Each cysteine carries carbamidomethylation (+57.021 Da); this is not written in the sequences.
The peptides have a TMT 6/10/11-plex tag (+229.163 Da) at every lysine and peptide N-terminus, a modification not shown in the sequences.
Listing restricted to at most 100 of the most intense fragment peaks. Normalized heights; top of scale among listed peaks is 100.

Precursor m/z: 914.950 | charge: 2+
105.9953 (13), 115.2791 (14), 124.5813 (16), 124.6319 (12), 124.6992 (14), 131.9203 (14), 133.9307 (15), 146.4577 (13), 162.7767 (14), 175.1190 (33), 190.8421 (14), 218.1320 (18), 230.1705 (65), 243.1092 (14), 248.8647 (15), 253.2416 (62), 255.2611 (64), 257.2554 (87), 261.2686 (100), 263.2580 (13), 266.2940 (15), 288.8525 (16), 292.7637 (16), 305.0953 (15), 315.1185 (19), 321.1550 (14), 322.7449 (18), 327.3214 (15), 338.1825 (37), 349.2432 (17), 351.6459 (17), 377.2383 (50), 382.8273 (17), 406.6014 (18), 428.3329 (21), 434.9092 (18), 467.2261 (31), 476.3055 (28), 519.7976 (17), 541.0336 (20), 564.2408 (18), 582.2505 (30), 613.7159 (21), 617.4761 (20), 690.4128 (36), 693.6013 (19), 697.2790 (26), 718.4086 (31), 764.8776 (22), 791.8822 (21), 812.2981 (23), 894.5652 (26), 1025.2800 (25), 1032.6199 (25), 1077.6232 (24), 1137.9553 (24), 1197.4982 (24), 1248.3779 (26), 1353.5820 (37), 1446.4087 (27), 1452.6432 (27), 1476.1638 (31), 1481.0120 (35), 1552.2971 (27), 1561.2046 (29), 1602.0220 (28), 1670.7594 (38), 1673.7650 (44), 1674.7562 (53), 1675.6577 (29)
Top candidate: FVNQISVDDDEYR
Match probability: 0.99
Next best: none close
Chemical formula: C77[13C]4H122N19[15N]O28
Source protein: Collagen, type VI, alpha (MGAL_10B022863, A0A8B6H779)
Protein positions: 4021-4033
Organism: Mytilus galloprovincialis
Measured neutral mass: 1827.885 Da
Order taken from the database: N3-Q4, I5-V7
Peak assignments: [(175.12, "y1"), (230.17, "whole tag"), (321.16, "y2-NH3"), (338.18, "y2"), (349.24, "a1"), (377.24, "b1"), (467.23, "y3"), (476.31, "b2"), (564.24, "y4-H2O"), (582.25, "y4"), (690.41, "a4"), (697.28, "y5"), (718.41, "b4"), (812.30, "y6"), (1353.58, "y11")]

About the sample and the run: The sample was sourced from Mytilus galloprovincialis. Recorded for this sample: run type: fraction series; material: gills; mixed conditions: control, solvent control (acetone) and TDCPP 10 µg/L at 7 and 28 days; extract: high pH reversed-phase peptide fraction; fraction: fraction 3. The digestion used trypsin. The instrument used was LTQ Orbitrap Elite.